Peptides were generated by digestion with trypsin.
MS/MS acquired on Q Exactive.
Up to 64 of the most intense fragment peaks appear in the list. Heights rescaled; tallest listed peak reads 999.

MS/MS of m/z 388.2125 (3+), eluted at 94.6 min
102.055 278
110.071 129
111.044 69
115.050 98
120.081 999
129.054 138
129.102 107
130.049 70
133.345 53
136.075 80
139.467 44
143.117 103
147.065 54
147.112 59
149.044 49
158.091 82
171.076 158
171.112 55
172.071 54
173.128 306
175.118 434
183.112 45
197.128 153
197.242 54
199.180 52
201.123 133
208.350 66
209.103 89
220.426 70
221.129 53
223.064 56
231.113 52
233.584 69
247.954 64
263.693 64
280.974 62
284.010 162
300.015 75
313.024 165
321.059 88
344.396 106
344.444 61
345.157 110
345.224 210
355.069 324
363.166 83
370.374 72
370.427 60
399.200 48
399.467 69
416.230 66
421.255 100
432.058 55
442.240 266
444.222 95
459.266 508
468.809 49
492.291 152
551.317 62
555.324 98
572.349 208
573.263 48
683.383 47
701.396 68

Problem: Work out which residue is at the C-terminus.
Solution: Arginine (R).

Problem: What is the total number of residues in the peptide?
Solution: Its length is 11 residues.

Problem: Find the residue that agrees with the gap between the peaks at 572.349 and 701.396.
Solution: The gap amounts to 129.047; the matching residue is glutamate (E) at residue mass 129.043.

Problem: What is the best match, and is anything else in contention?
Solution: GGFTVELNGIR 99%

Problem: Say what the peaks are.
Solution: 102.055 -> imm E; 115.050 -> b2; 120.081 -> imm F; 143.117 -> int(GI-CO); 158.091 -> y1-NH3; 171.112 -> int(GI); 172.071 -> int(NG); 173.128 -> int(TV-CO); 175.118 -> y1; 183.112 -> int(TV-H2O); 201.123 -> int(TV); 345.157 -> b4-H2O; 345.224 -> y3; 363.166 -> b4; 442.240 -> y4-NH3; 444.222 -> b5-H2O; 459.266 -> y4; 555.324 -> y5-NH3; 572.349 -> y5; 573.263 -> b6-H2O; 683.383 -> y6-H2O; 701.396 -> y6

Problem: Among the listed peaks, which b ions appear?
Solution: b2 and b4.

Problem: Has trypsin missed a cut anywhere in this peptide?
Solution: No missed cleavages.